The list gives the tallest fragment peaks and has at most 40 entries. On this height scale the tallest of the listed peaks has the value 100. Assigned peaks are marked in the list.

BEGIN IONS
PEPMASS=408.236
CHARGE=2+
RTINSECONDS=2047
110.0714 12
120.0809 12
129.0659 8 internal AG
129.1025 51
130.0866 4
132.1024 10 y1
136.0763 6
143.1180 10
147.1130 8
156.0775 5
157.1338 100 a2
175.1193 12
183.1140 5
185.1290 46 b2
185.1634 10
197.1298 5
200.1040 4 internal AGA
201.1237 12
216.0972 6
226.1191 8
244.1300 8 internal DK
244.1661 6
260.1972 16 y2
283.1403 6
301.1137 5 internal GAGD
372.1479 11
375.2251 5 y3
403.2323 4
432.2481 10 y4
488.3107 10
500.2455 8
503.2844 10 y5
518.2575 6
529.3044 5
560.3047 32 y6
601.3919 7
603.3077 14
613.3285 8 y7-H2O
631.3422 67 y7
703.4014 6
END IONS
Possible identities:
* ALAGAGDKL (prob. 0.99)
Modified residues: none; Elemental formula: C35H62N10O12; Matched intensity: 57%; Bonds covered: 7 of 8; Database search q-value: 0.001; Protein's organism: Danio rerio; Measured neutral mass: 814.457 Da; Termini: one end was not made by the enzyme

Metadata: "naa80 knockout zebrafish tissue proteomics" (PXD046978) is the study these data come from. The sample originates from Danio rerio. Recorded for this sample: material: gut; genotype: wild type. The protease here was trypsin. Peptides were fragmented with HCD and the spectra were recorded on Orbitrap Exploris 480.